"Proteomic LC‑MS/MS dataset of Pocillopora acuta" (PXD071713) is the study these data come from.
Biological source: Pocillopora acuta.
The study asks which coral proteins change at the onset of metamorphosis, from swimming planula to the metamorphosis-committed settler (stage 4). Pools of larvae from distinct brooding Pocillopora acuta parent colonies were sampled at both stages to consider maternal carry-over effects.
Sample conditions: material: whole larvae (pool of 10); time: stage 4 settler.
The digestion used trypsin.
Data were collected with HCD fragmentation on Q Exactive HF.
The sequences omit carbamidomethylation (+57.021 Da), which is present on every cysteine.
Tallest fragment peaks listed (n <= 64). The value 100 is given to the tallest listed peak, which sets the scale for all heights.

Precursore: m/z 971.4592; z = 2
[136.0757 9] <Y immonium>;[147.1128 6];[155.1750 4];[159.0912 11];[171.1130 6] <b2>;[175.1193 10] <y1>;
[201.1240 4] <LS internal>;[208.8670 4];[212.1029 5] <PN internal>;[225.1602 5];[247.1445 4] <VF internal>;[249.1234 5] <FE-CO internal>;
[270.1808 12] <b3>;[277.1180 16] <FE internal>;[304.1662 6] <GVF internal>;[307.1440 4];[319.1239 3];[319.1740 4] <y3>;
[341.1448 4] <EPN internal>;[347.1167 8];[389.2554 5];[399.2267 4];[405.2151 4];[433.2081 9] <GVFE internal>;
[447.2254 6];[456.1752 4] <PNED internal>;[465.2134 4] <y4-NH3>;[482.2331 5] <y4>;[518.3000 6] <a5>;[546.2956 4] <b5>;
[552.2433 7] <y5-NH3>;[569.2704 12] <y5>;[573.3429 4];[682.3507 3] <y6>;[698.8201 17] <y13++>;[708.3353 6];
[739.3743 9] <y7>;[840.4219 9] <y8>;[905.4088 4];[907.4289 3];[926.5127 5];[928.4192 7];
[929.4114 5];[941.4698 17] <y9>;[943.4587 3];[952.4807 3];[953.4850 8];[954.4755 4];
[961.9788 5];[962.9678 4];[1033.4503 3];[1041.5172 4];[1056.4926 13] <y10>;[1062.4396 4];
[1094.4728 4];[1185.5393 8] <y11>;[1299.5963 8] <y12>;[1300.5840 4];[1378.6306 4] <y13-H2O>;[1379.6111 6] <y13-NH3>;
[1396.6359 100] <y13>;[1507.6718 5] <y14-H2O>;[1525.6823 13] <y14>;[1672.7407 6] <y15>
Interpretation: IGVFEPNEDTTGLSYSGR (confidence 0.99)
Mods: none
Chemical formula: C84H128N22O31
Intensity explained: 71%
Bond coverage: 15 of 17
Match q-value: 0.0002